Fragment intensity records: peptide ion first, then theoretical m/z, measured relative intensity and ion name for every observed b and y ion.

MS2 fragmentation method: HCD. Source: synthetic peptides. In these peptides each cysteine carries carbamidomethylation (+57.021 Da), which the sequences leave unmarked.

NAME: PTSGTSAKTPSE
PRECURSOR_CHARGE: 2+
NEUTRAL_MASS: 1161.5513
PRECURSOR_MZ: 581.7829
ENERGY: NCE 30
Peak m/z     Relative     ion
--------------------------------------
148.060      200          y1
199.108      777          b2
235.092      133          y2
286.140      111          b3
332.145      999          y3
433.193      266          y4
508.256      355          b11^2
561.288      111          y5
632.325      178          y6
719.357      289          y7
730.373      289          b8
820.405      200          y8
831.421      466          b9
877.426      333          y9
964.458      821          y10
1065.506     577          y11
//

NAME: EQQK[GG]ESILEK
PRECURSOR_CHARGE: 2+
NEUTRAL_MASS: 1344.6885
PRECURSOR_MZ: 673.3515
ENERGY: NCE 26
Peak m/z     Relative     ion
--------------------------------------
147.113      500          y1
258.108      360          b2
276.155      659          y2
386.167      130          b3
389.239      889          y3
480.772      40           y7^2
502.324      220          y4
544.801      609          y8^2
589.356      789          y5
608.830      130          y9^2
628.305      100          b4
718.398      999          y6
757.348      80           b5
844.380      40           b6
957.464      120          b7
960.536      729          y7
1070.548     180          b8
1088.595     619          y8
1199.590     160          b9
//

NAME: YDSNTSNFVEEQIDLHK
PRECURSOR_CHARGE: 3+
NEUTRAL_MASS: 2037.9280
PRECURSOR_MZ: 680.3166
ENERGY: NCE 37
Peak m/z     Relative     ion
--------------------------------------
147.113      220          y1
279.098      759          b2
284.172      999          y2
366.130      90           b3
397.256      609          y3
480.173      30           b4
506.259      30           y8^2
512.283      629          y4
581.220      80           b5
625.367      430          y5
729.865      30           y12^2
753.425      270          y6
782.295      120          b7
837.410      90           y14^2
882.468      410          y7
929.364      100          b8
1011.511     979          y8
1110.579     509          y9
1257.647     200          y10
1371.690     90           y11
1458.722     120          y12
1559.770     20           y13
//

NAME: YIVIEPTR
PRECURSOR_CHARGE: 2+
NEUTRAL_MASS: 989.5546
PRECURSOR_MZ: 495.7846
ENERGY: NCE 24
Peak m/z     Relative     ion
--------------------------------------
277.155      549          b2
357.711      70           y6^2
373.219      130          y3
376.223      140          b3
414.253      20           y7^2
489.307      20           b4
502.262      220          y4
615.346      420          y5
714.414      999          y6
827.499      30           y7
//

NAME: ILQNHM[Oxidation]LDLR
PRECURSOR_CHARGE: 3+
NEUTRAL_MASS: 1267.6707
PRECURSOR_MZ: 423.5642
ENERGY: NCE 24
Peak m/z     Relative     ion
--------------------------------------
175.119      30           y1
227.175      170          b2
288.203      629          y2
355.234      20           b3
400.708      60           y6^2
403.230      40           y3
457.729      150          y7^2
491.245      10           b8^2
516.314      50           y4
521.759      460          y8^2
578.301      999          y9^2
663.349      60           y5
800.408      40           y6
914.451      50           y7
//

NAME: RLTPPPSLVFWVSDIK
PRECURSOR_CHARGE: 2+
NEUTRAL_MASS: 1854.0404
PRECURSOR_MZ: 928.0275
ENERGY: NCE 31
Peak m/z     Relative     ion
--------------------------------------
147.113      460          y1
260.197      779          y2
270.192      30           b2
371.240      280          b3
375.224      170          y3
431.761      160          b8^2
462.256      490          y4
481.295      549          b9^2
554.829      410          b10^2
561.324      230          y5
565.346      40           b5
647.869      480          b11^2
694.385      50           y12^2
697.403      150          b12^2
740.919      50           b13^2
742.911      100          y13^2
747.404      190          y6
749.430      70           b7
798.433      50           b14^2
854.975      40           b15^2
862.515      370          b8
894.472      190          y7
961.583      709          b9
993.540      50           y8
1108.651     999          b10
1290.709     40           y11
1294.731     320          b11
1387.762     70           y12
1393.799     290          b12
1480.831     110          b13
1484.815     130          y13
1595.858     889          b14
1708.942     110          b15
//

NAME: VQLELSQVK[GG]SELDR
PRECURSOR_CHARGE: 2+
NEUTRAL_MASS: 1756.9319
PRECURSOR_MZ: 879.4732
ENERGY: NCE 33
Peak m/z     Relative     ion
--------------------------------------
175.119      190          y1
228.134      899          b2
290.146      60           y2
341.218      270          b3
403.230      90           y3
470.261      180          b4
532.273      90           y4
583.345      50           b5
588.304      70           y9^2
619.305      350          y5
644.846      30           y10^2
670.377      50           b6
709.368      30           y11^2
765.910      80           y12^2
861.442      569          y6
897.504      30           b8
960.511      370          y7
1088.569     330          y8
1175.601     999          y9
1288.686     519          y10
1417.728     420          y11
1530.812     390          y12
//

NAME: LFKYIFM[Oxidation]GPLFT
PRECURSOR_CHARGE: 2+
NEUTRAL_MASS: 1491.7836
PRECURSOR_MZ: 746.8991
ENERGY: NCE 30
Peak m/z     Relative     ion
--------------------------------------
120.066      160          y1
261.160      300          b2
267.134      999          y2
380.218      10           y3
389.255      170          b3
477.271      180          y4
480.257      30           b7^2
508.767      190          b8^2
534.292      480          y5
552.318      569          b4
557.294      180          b9^2
613.836      50           b10^2
616.823      60           y10^2
665.402      490          b5
681.328      230          y6
812.471      210          b6
828.396      190          y7
941.480      20           y8
959.506      230          b7
1016.527     470          b8
1104.543     30           y9
1113.580     150          b9
1226.664     500          b10
1232.638     150          y10
1373.733     30           b11
1379.707     20           y11
//

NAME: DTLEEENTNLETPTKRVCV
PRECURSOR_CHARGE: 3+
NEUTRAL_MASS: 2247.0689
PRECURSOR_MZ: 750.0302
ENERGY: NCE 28
Peak m/z     Relative     ion
--------------------------------------
217.082      689          b2
278.117      70           y2
330.166      190          b3
377.185      20           y3
430.245      80           y7^2
459.209      160          b4
480.768      110          y8^2
533.286      110          y4
545.290      50           y9^2
588.251      60           b5
601.832      60           y10^2
658.853      120          y11^2
661.381      30           y5
709.377      180          y12^2
762.429      30           y6
766.398      420          y13^2
830.920      539          y14^2
859.482      450          y7
895.441      999          y15^2
959.962      949          y16^2
1016.504     290          y17^2
1089.572     220          y9
1202.656     60           y10
1316.699     40           y11
1417.747     10           y12
//

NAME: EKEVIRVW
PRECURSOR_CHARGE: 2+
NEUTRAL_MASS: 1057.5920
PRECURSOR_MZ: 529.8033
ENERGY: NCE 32
Peak m/z     Relative     ion
--------------------------------------
205.097      170          y1
258.145      60           b2
304.166      40           y2
387.187      90           b3
427.758      20           b7^2
460.267      210          y3
465.282      130          y7^2
573.351      400          y4
672.419      470          y5
755.441      20           b6
801.462      999          y6
854.509      30           b7
//